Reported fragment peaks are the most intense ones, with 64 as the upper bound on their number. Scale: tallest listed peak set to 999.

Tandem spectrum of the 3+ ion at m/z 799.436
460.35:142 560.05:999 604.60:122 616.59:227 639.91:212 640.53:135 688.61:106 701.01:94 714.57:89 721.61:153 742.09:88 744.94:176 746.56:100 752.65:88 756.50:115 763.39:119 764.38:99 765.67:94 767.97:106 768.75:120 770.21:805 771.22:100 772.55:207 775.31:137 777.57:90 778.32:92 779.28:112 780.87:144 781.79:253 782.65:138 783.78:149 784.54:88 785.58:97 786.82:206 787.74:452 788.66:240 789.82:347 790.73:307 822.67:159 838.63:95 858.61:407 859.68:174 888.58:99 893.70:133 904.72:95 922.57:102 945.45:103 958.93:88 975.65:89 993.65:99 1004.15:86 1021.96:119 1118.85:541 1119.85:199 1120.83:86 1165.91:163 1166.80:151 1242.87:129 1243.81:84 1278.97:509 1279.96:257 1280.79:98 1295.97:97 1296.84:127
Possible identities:
1) DKSEEVVAPPILPQATSVSSLTK [99%]
Modifications: none
Molecular formula: C105H178N26O37
Calculated monoisotopic mass: 2395.2846 Da
Share of listed intensity explained: 52%
Backbone bonds with an ion: 9 of 22
Observed mass: 2395.286 Da
Matched peaks:
- 721.61: y7+
- 822.67: y8+
- 893.70: y9+
- 1118.85: y11+
- 560.05: y11++
- 770.21: y15++
- 904.72: y18++
- 460.35: b4+
- 787.74: b7+
- 858.61: b8+
- 1165.91: b11+
- 1278.97: b12+
- 752.65: b14++
- 838.63: b16++
- 616.59: y12++ or y6-H2O+
- 688.61: b6+ or b13++
- 788.66: b7+ isotope
- 859.68: b8+ isotope
- 1119.85: y11+ isotope
- 1166.80: b11+ isotope
- 1279.96: b12+ isotope

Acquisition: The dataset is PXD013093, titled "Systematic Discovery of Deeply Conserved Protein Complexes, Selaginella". The sample was taken from Selaginella moellendorffii. Sample conditions: run type: fraction series; material: green tissue; extract: native protein extract, size exclusion chromatography; fraction: SEC fraction 12. The protease here was trypsin. Source instrument: Orbitrap Fusion Lumos. Fragment masses are of low resolution, good to about 0.5 m/z.